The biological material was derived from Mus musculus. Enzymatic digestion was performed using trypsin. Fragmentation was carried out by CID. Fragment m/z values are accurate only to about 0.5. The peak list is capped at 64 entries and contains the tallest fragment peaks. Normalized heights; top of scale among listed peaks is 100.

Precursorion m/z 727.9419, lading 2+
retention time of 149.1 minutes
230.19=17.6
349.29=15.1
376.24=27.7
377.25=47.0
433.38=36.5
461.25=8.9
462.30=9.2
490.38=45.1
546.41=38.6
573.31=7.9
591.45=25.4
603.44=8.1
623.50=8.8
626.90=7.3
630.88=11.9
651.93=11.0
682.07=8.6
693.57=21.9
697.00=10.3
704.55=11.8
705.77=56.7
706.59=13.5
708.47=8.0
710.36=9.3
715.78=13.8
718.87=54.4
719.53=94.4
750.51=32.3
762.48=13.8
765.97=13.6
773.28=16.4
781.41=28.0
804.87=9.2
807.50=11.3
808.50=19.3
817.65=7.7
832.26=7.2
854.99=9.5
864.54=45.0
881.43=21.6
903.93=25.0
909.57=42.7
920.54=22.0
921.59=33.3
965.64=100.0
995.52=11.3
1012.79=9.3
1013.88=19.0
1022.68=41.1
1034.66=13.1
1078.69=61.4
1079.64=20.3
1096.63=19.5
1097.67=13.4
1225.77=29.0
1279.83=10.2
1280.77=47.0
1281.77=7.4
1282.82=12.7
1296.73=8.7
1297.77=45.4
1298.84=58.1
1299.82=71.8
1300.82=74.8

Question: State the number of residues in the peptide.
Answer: The peptide has 9 residues.

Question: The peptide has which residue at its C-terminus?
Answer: K, that is, lysine.

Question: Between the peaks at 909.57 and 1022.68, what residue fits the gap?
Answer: Subtraction gives 113.11, which matches the residue mass of leucine or isoleucine (L/I) (113.08).

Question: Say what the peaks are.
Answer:
376.24  y1 +K[+229.1629]
433.38  y2 +G
546.41  y3 +L
693.57  y4 +F
750.51  y5 +G
864.54  y6 +N
965.64  y7 +T
1078.69  y8 +L
377.25  b1 +[+229.1629]-F
490.38  b2 +L
591.45  b3 +T
762.48  b5 +NG
909.57  b6 +F
1022.68  b7 +L
573.31  b3-H2O
349.29  a1
462.30  a2
718.87  p-H2O^2

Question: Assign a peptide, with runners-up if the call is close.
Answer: [+229.1629]-FLTNGFLGK[+229.1629], 99%

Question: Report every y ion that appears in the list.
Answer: y1, y2, y3, y4, y5, y6, y7 and y8.